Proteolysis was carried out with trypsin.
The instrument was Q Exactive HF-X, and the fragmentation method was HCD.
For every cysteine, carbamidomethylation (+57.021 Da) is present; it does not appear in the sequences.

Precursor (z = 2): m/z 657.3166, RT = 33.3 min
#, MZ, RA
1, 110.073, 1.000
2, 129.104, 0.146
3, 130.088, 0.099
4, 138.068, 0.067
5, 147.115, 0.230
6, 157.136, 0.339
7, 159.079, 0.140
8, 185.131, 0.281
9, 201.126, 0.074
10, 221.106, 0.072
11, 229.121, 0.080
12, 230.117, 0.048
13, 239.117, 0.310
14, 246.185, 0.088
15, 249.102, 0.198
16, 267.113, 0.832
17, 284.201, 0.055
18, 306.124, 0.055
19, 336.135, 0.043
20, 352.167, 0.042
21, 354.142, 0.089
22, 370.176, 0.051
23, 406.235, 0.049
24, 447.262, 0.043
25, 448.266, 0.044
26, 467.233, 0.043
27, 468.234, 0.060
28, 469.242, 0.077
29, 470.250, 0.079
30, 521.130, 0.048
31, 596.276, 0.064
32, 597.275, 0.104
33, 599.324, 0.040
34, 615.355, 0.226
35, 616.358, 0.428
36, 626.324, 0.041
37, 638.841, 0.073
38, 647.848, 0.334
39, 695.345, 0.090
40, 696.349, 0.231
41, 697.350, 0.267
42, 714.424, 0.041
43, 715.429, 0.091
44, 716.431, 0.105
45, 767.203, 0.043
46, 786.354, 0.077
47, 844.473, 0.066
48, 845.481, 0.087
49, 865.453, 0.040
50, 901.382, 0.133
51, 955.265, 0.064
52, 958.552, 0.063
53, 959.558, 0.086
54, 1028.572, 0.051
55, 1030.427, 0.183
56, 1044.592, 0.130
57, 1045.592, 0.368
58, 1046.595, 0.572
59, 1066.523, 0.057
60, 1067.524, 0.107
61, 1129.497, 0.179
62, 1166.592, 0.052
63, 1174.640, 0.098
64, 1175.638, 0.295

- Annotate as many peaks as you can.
  147.12 → y1 +K
406.24 → y4 +TSA
626.32 → y6 +GY
786.35 → y7 +C
901.38 → y8 +D
1030.43 → y9 +E
1129.50 → y10 +V
185.13 → b2 +AI
284.20 → b3 +V
129.10 → y1-H2O
130.09 → y1-NH3
201.13 → y2-NH3
157.14 → a2

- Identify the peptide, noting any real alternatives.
  AIVEDCGYTSAK [99%]

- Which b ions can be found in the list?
  b2 and b3.

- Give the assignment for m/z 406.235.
  The annotation at m/z 406.235 is y4, which stands for the last 4 residues (TSAK), charge 1+.